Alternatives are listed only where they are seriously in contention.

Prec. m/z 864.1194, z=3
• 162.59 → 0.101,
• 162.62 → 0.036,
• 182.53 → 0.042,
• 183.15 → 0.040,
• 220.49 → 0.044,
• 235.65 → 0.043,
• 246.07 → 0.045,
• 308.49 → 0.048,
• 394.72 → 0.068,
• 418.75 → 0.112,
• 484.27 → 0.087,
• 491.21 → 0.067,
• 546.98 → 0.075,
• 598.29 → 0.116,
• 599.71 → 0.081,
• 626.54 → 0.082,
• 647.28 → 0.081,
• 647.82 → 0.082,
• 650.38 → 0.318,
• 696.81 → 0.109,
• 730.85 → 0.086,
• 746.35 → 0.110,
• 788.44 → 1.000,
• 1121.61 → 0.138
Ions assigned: {"y7": 788.44, "y7^2": 394.72, "b11^2": 647.28, "b12^2": 696.81, "b13^2": 746.35, "b4-98": 484.27, "b11-98^2": 598.29, "b12-98^2": 647.82}
Best match: RMT[Phospho]IPGEEELGVVLVVPPPPQPR, 60% / anything else, 40%

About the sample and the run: Origin (species): Carassius carassius. Conditions of this sample: material: brain; extract: phosphopeptides (TiO2 enrichment). Proteins were digested with trypsin. Acquisition was done on Q Exactive.